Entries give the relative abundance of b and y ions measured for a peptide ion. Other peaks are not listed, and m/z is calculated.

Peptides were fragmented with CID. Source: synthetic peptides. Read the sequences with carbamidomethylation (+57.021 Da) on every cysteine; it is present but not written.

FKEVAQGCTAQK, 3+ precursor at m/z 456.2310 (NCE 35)
147.113: 70 = y1
224.132: 10 = y4++
275.171: 50 = y2
276.171: 110 = b2
288.163: 100 = b5++
304.147: 70 = y5++
332.658: 160 = y6++
346.208: 100 = y3
352.192: 650 = b6++
380.703: 110 = b7++
396.687: 390 = y7++
405.213: 30 = b3
432.206: 170 = y8++
447.256: 320 = y4
481.740: 30 = y9++
504.282: 170 = b4
511.242: 20 = b9++
546.261: 110 = y10++
575.319: 370 = b5
607.287: 210 = y5
610.790: 290 = b11++
664.308: 1000 = y6
703.377: 100 = b6
760.399: 20 = b7
792.367: 60 = y7

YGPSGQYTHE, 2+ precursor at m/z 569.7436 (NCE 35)
221.092: 30 = b2
285.119: 20 = y2
386.167: 70 = y3
405.177: 20 = b4
459.701: 1000 = y8++
462.198: 20 = b5
488.212: 150 = y9++
496.217: 90 = b9++
549.230: 90 = y4
590.257: 20 = b6
677.289: 40 = y5
734.310: 160 = y6
753.320: 20 = b7
821.342: 60 = y7
918.395: 90 = y8
975.417: 60 = y9

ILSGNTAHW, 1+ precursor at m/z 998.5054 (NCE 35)
342.156: 190 = y2
413.193: 70 = y3
514.241: 50 = y4
586.320: 20 = b6
628.284: 30 = y5
657.357: 60 = b7
685.305: 110 = y6
772.337: 300 = y7
794.416: 1000 = b8
885.421: 40 = y8

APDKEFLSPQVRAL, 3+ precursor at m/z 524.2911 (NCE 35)
203.139: 10 = y2
284.124: 20 = b3
293.687: 10 = y5++
342.214: 1000 = y6++
359.240: 50 = y3
385.730: 310 = y7++
401.211: 90 = b7++
412.219: 20 = b4
442.272: 20 = y8++
444.727: 180 = b8++
458.309: 180 = y4
493.253: 40 = b9++
515.806: 30 = y9++
541.262: 20 = b5
557.282: 70 = b10++
580.327: 10 = y10++
586.367: 140 = y5
606.817: 30 = b11++
644.375: 70 = y11++
683.420: 490 = y6
684.867: 380 = b12++
688.330: 40 = b6
701.888: 70 = y12++
720.386: 60 = b13++
750.414: 30 = y13++
770.452: 90 = y7
801.414: 160 = b7
888.446: 400 = b8